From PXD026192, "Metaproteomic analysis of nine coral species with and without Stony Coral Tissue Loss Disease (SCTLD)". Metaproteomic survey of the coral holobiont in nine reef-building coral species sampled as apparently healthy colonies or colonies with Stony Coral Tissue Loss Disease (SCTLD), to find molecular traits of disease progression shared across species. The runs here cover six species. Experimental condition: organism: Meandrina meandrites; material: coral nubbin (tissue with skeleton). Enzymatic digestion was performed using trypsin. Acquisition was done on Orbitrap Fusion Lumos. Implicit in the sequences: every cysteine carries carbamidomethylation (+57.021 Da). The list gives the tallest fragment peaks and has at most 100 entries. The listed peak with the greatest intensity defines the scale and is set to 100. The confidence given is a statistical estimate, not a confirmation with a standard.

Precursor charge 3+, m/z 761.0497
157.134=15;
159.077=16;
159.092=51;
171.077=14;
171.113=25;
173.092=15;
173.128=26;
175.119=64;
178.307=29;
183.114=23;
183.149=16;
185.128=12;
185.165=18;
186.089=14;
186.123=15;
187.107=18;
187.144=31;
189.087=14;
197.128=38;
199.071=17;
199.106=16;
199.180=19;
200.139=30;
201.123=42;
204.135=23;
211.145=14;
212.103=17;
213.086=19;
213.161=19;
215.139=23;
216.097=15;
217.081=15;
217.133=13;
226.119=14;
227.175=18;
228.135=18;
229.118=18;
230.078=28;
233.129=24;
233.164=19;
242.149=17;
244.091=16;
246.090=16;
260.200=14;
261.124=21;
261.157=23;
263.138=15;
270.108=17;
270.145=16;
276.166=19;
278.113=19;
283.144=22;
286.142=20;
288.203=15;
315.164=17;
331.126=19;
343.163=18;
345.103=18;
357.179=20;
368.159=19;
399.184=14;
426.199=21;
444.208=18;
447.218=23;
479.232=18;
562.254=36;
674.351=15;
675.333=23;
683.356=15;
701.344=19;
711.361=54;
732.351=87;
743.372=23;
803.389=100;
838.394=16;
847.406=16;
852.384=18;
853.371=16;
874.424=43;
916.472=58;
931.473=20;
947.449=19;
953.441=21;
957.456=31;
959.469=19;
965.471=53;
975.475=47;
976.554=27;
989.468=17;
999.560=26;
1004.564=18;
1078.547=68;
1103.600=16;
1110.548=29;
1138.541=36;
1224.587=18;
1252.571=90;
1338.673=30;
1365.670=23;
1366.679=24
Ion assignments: [(186.12, "y2-H2O"), (187.11, "y2-NH3"), (204.14, "y2"), (242.15, "int(LAG)"), (286.14, "int(GLD)"), (315.16, "y3-H2O"), (343.16, "int(LDN)"), (357.18, "int(AGLD)"), (447.22, "y4"), (479.23, "b7-H2O++"), (562.25, "y5"), (675.33, "y6"), (711.36, "b5"), (732.35, "y7"), (803.39, "y8"), (874.42, "b6"), (916.47, "y9"), (957.46, "b7-H2O"), (975.48, "b7"), (989.47, "y17++"), (1138.54, "b8"), (1224.59, "a9"), (1252.57, "b9"), (1365.67, "b10"), (1366.68, "b10 isotope")]
Candidate peptides:
1. RFFPYYTYNILAGLDNEGK	0.99
Chemical formula: C108H153N25O30
Error: +2.5 ppm
Cleavages seen: 13 of 18
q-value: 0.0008